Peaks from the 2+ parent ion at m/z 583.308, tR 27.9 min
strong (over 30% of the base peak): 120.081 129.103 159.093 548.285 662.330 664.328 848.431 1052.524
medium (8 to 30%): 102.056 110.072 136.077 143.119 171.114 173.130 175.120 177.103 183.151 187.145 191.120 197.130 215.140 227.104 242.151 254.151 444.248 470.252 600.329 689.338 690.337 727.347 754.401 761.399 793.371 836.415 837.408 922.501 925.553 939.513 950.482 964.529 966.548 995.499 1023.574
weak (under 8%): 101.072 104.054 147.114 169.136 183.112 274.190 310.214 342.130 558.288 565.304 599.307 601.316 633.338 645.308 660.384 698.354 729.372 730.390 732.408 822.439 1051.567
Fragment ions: 102.056 (imm E), 120.081 (imm F), 143.119 (a2), 171.114 (b2), 175.120 (y1), 548.285 (y4), 645.308 (y5-NH3), 662.330 (y5), 698.354 (b7-NH3), 761.399 (y6), 848.431 (y7), 995.499 (y8), 1052.524 (y9)
Best candidate: LGFSVNPEFR
Match confidence: 0.99
Modifications: none | Monoisotopic mass: 1164.5928 Da | Measured neutral mass: 1164.601 Da

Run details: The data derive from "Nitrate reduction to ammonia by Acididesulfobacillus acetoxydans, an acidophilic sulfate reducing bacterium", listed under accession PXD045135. organism=Acididesulfobacillus acetoxydans. The sample: strain: DSM 29876; material: cells; medium: anoxic basal medium with glycerol and yeast extract; time: mid-exponential phase; treatment: nitrate as electron acceptor (20 mM nitrate). The peptides come from proteins digested with trypsin. Fragmentation was carried out by HCD, with Orbitrap Exploris 480 as the instrument.